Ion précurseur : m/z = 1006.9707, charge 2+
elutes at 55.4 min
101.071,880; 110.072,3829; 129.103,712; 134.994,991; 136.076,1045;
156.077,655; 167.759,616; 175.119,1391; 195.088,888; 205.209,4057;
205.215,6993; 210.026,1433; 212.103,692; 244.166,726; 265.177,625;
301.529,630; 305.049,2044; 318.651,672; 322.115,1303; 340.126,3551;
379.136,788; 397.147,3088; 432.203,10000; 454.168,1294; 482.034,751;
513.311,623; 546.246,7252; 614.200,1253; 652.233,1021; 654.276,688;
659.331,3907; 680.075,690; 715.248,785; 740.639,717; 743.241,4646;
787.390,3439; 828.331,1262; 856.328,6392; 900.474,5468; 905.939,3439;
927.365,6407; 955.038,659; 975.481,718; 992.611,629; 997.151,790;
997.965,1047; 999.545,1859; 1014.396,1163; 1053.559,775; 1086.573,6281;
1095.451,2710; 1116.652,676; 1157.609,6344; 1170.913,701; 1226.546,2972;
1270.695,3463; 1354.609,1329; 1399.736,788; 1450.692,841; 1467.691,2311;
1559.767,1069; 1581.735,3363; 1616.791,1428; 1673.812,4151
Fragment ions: 175.119 y_1 +R, 432.203 y_3 +PC[Carbamidomethyl], 546.246 y_4 +N, 659.331 y_5 +L, 787.390 y_6 +Q, 900.474 y_7 +L, 999.545 y_8 +V, 1086.573 y_9 +S, 1157.609 y_10 +A, 1270.695 y_11 +L, 1399.736 y_12 +E, 1559.767 y_13 +C[Carbamidomethyl], 1616.791 y_14 +G, 1673.812 y_15 +G, 905.939 y_16²⁺ +H, 340.126 b_3 +SDH, 397.147 b_4 +G, 454.168 b_5 +G, 614.200 b_6 +C[Carbamidomethyl], 743.241 b_7 +E, 856.328 b_8 +L, 927.365 b_9 +A, 1014.396 b_10 +S, 1226.546 b_12 +VL, 1354.609 b_13 +Q, 1467.691 b_14 +L, 1581.735 b_15 +N, 322.115 b_3-H2O, 379.136 b_4-H2O, 1095.451 b_11-H2O, 715.248 a_7, 828.331 a_8, 997.965 p-H2O²⁺, 195.088 int. HG, 212.103 int. NP, 101.071 imm(Q), 110.072 imm(H)
Plausible peptides:
1. SDHGGC[Carbamidomethyl]ELASVLQLNPC[Carbamidomethyl]R 0.99
Elemental formula: C81H133N27O29S2 | Monoisotopic mass: 2011.9204 Da | Precursor error: +3.2 ppm | Share of listed intensity explained: 78% | Source protein: DNA endonuclease RBBP8 (RBBP8, Q99708) | Protein positions: 618-635 | Order taken from the database: S1-D2, P16-C17

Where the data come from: Species of origin: Homo sapiens. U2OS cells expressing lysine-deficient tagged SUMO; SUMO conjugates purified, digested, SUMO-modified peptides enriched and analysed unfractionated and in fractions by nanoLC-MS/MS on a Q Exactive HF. Experimental condition: strain: U2OS; material: cells; method: Q Exactive HF; fraction: F2. The proteins underwent trypsin digestion. Which fragmentation method? HCD.